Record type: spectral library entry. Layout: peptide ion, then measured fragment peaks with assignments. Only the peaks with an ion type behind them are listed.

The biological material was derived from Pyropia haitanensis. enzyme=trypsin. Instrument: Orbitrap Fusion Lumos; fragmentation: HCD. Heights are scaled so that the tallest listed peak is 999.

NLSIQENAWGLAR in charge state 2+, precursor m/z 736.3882
175.119	639	y1
200.139	859	a2
228.135	507	b2
297.158	522	b3-18
298.142	930	b3-17
315.167	232	b3
416.262	249	y4
787.417	470	y7
916.470	646	y8
1027.510	222	y9-17
1044.525	999	y9
1244.641	905	y11
Estimated probability: 99%

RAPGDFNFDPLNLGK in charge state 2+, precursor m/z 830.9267
147.112	91	y1
204.134	159	y2
317.219	128	y3
325.187	170	internal PLN
431.262	105	y4
497.248	151	b5
559.257	106	b10^2+
641.399	303	y6
905.425	105	b8
1020.455	999	b9
1230.585	184	b11
1344.632	180	b12
Estimated probability: 99%

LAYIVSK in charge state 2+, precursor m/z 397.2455
86.096	999	L/I immonium
129.101	162	y1-18
136.075	332	Y immonium
147.112	292	y1
157.133	500	a2
185.129	182	b2
207.112	93	internal AY-28
215.143	75	y4-17^2+
216.135	130	y2-18
234.145	556	y2
235.106	293	internal AY
249.159	311	internal YI-28
277.154	224	internal YI
333.214	420	y3
348.192	259	b3
446.299	144	y4
609.366	241	y5
680.396	243	y6
Estimated probability: 99%

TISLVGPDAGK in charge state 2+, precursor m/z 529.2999
187.145	999	a2
204.134	29	y2
215.140	217	b2
275.174	89	y3
284.163	94	b3-18
302.175	119	b3
397.250	62	b4-18
487.258	129	y5
526.273	34	y6-18
544.281	499	y6
643.352	295	y7
756.440	86	y8
843.471	721	y9
Estimated probability: 99%